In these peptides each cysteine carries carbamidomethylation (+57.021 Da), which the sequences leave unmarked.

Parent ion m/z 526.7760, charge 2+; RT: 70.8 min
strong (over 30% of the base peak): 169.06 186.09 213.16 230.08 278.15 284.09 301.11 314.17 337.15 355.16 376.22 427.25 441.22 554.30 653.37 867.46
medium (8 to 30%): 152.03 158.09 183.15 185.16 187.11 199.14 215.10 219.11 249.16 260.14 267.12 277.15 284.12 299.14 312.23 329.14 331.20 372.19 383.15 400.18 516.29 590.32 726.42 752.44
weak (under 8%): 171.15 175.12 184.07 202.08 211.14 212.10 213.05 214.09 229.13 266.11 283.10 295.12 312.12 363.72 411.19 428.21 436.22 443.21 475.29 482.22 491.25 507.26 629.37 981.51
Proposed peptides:
1) ANDVVLYMK, probability 0.99
Modified residues: none; Molecular formula: C47H77N11O14S; Cleavages seen: 7 of 8; Observed mass: 1051.537 Da
Interpreted peaks: 278.15: y2, 441.22: y3, 554.30: y4, 653.37: y5, 752.44: y6, 867.46: y7, 981.51: y8, 186.09: b2, 301.11: b3, 400.18: b4, 260.14: y2-H2O, 169.06: b2-NH3, 283.10: b3-H2O, 284.09: b3-NH3, 383.15: b4-NH3, 482.22: b5-NH3, 158.09: a2, 372.19: a4, 171.15: internal VV-CO, 185.16: internal VL-CO, 187.11: internal DV-CO, 199.14: internal VV, 202.08: internal ND-CO, 213.16: internal VL, 215.10: internal DV, 230.08: internal ND, 249.16: internal LY-CO, 277.15: internal LY, 312.23: internal VVL, 314.17: internal DVV, 329.14: internal NDV, 376.22: internal VLY, 427.25: internal DVVL, 428.21: internal NDVV, 475.29: internal VVLY, 507.26: internal VLYM

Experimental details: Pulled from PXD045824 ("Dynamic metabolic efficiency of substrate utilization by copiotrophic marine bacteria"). The study covers Alteromonas macleodii and Ruegeria pomeroyi DSS-3. Sample conditions: strain: DSS-3; material: cells; medium: glucose + acetate. The digestion used trypsin. The spectra were recorded on Orbitrap Fusion.